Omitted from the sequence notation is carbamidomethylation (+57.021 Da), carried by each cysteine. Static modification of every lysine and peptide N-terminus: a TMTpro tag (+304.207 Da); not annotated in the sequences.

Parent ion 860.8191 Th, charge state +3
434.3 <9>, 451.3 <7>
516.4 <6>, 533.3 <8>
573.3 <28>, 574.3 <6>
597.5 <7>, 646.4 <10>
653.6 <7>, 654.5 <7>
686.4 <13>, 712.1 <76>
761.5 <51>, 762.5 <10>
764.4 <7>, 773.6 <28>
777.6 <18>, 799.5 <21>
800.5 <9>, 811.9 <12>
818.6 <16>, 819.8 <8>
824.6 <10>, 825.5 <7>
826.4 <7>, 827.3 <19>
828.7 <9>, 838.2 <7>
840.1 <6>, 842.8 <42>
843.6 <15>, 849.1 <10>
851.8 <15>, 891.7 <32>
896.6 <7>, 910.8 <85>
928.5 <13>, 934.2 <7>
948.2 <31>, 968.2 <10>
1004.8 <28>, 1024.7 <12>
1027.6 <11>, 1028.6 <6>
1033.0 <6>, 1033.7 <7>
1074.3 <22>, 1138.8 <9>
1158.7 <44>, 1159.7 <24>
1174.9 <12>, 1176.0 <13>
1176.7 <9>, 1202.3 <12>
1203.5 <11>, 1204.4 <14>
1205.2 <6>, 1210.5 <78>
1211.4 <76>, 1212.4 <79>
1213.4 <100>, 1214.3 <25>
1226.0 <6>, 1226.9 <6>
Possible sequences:
1. EVLDKNDMVELLGPRPF (confidence 0.99)
Formula: C104[13C]14H192N24[15N]4O33S; Monoisotopic mass: 2579.4278 Da; Error: +3.0 ppm; Explained intensity: 45%; Backbone bonds with an ion: 12 of 16; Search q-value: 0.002; Measured neutral mass: 2579.435 Da; Termini: one end was not made by the enzyme
What each peak is: {"y4": 516.4, "y5 +G": 573.3, "y6 +L": 686.4, "y7 +L": 799.5, "y8 +E": 928.5, "y9 +V": 1027.6, "y10 +M": 1158.7, "y13 2+ +KND": 910.8, "y14 2+ +D": 968.2, "y16 2+ +VL": 1074.3, "b1 +E": 434.3, "b2 +V": 533.3, "b3 +L": 646.4, "b4 +D": 761.5, "b5 2+ +K": 597.5, "b7 2+ +ND": 712.1, "b8 2+ +M": 777.6, "b9 2+ +V": 827.3, "b10 2+ +E": 891.7, "b11 2+ +L": 948.2, "b12 2+ +L": 1004.8, "b13 2+ +G": 1033.0, "b5-NH3": 1176.7, "y5 13C": 574.3, "b4 13C": 762.5, "y7 13C": 800.5, "y9 13C": 1028.6}

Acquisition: Taxon: Rattus norvegicus. Experimental condition: strain: Sprague Dawley; material: supraoptic nucleus (neuronal cell bodies); group: treatments mixed within TMT plex: control and 48 h water deprivation; fraction: 12. Protease used: trypsin. Mass spectrometer: Orbitrap Fusion Lumos. Fragmentation method: CID. The fragment scans are low resolution (about ±0.5 m/z).